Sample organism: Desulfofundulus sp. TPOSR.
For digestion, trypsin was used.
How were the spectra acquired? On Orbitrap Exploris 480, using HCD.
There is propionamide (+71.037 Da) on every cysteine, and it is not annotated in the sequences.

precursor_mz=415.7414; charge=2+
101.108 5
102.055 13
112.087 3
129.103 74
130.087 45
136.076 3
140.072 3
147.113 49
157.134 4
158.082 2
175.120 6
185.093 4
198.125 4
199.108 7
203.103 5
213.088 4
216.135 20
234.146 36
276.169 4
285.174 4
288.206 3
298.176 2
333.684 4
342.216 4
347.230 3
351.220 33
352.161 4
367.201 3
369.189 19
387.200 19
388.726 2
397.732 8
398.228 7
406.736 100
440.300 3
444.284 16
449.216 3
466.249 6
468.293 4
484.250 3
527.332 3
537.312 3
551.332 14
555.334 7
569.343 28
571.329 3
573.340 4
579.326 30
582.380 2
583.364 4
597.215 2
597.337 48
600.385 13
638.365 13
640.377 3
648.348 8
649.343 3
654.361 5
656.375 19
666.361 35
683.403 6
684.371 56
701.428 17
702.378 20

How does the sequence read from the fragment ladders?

The precursor appears at m/z 415.7414 with charge 2+; its neutral mass is 829.468 Da.

The y-ion series, read from the C-terminus, with a start of 19.018 (water plus a proton):
y1 147.113: +128.095 = K
y2 234.146: +87.033 = S
y3 347.230: +113.084 = L/I
y4 444.284: +97.054 = P
y5 600.385: +156.101 = R
y6 701.428: +101.043 = T
Step from the last y ion to MH+: 129.05 = E

From the N-terminus, the b series, with one proton (1.007) as its origin:
b? 387.200: +386.193 = residues not identified by this step
b? 484.250: +97.050 = P
b? 597.337: +113.087 = L/I
b? 684.371: +87.034 = S
(MH+ - H2O) less the final b ion: 128.09 = K

The peptide that matches is ETRPLSK, with a calculated mass of 829.466 Da. Note that the steps do not separate L from I.

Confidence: 0.99
Fragment matches:
immonium K	101.108
a1	102.055
immonium R-17	112.087
y1-18	129.103
y1-17	130.087
y1	147.113
a2	203.103
b2-18	213.088
y2-18	216.135
y2	234.146
int PLS	298.176
b6-18^2	333.684
y6-18^2	342.216
y3	347.230
y6^2	351.220
b3-18	369.189
b3	387.200
prec-18^2	406.736
y4	444.284
int TRPL	468.293
b4	484.250
a5	569.343
b5-18	579.326
y5-18	582.380
y5-17	583.364
b5	597.337
y5	600.385
a6	656.375
b6-18	666.361
b6	684.371
y6	701.428